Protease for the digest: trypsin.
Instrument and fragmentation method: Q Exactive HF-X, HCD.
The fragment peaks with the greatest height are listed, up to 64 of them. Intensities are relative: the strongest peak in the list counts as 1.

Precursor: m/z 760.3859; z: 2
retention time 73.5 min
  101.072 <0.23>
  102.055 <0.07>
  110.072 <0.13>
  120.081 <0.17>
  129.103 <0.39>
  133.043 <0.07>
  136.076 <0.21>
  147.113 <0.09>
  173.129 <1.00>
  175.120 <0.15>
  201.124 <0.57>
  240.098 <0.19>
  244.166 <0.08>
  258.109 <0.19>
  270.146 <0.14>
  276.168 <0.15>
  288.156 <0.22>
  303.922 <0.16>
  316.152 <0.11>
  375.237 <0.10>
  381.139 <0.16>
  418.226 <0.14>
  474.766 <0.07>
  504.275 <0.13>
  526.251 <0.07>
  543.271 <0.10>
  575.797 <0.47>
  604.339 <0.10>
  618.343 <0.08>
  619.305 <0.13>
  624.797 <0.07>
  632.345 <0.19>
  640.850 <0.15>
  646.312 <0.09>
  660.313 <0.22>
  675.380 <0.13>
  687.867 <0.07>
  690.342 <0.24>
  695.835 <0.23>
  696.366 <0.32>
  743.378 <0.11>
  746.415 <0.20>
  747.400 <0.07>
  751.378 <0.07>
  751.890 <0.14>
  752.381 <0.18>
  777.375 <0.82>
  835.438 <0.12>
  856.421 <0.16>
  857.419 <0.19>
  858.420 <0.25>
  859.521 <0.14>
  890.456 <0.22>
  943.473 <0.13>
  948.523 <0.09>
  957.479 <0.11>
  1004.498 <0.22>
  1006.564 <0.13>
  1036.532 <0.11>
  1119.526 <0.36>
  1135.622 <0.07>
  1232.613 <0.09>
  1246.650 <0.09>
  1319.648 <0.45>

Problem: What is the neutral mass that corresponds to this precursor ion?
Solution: Result 1518.757 Da; calc: (m/z − 1.00728) × 2.

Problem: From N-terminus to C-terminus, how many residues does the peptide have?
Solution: Residues: 14.

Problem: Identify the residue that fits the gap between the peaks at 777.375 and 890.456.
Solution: A difference of 113.081 is observed; it matches leucine or isoleucine (L/I), residue mass 113.084.

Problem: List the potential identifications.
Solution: TVSLN[+0.9840]NLSADEVTR (confidence 0.98)

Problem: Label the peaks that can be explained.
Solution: 173.129 a2, 777.375 y7, 201.124 b2, 1319.648 y12, 1119.526 y10, 690.342 y6, 890.456 y8, 1004.498 y9, 288.156 b3, 276.168 y2, 175.120 y1, 270.146 b3-H2O, 504.275 y4, 619.305 y5, 316.152 int(SLN[+0.9840]), 375.237 y3, 1232.613 y11, 102.055 E immonium, 751.378 parent-H2O²⁺

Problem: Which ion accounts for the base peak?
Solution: Ion a2 is the peak at m/z 173.129: the first 2 residues (TV), charge 1+, minus CO.